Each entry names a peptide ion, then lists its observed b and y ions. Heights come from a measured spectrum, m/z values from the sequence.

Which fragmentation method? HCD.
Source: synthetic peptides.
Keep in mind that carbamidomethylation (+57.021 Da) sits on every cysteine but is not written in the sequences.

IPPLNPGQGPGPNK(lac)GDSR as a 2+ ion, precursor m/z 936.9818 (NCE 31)
175.1190 7 y1
211.1441 28 b2
262.1510 25 y2
308.1969 19 b3
377.1779 2 y3
421.2809 7 b4
434.1994 6 y4
500.2463 2 y9++
528.7571 1 y10++
535.3239 13 b5
632.3766 1 b6
634.3155 3 y5
669.8235 15 y13++
689.3981 2 b7
726.8449 1 y14++
748.3584 1 y6
806.4099 3 b16++
817.4567 5 b8
831.9133 8 y16++
845.4112 3 y7
874.4781 2 b9
880.4398 100 y17++
902.4326 2 y8
999.4854 13 y9
1056.5068 18 y10
1184.5654 2 y11
1241.5869 6 y12
1338.6396 51 y13
1452.6826 11 y14
1496.7856 1 b15
1565.7666 3 y15
1611.8125 2 b16
1662.8195 17 y16

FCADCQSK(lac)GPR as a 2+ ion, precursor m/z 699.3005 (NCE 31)
175.1190 100 y1
272.1717 55 y2
529.3093 38 y4
535.2075 13 b8++
616.3413 92 y5
744.3999 42 y6
1090.4946 3 y9

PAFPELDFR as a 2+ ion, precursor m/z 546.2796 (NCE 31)
169.0972 100 b2
175.1190 17 y1
316.1656 17 b3
322.1874 54 y2
388.7005 17 y6++
413.2183 2 b4
437.2143 4 y3
462.2347 7 y7++
542.2609 1 b5
550.2984 8 y4
679.3409 8 y5
770.3719 1 b7
776.3937 83 y6
917.4404 1 b8
923.4622 23 y7
994.4993 17 y8

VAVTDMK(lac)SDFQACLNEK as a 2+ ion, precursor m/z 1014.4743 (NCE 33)
147.1128 33 y1
171.1128 100 b2
270.1812 33 b3
276.1554 22 y2
371.2289 14 b4
390.1983 43 y3
486.2558 14 b5
503.2824 26 y4
904.4445 46 b8
1124.5040 98 y9
1365.6355 23 b12

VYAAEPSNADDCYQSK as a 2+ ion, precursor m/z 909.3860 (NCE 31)
147.1128 8 y1
234.1448 16 y2
263.1390 67 b2
334.1761 66 b3
362.2034 7 y3
405.2133 22 b4
525.2667 15 y4
534.2559 11 b5
631.3086 2 b6
642.7617 30 y11++
685.2974 24 y5
707.2830 1 y12++
718.3406 1 b7
800.3243 18 y6
832.3835 1 b8
859.8517 1 y15++
915.3513 19 y7
986.3884 12 y8
1100.4313 11 y9
1187.4634 11 y10
1284.5161 100 y11
1413.5587 6 y12
1484.5958 6 y13
1555.6329 4 y14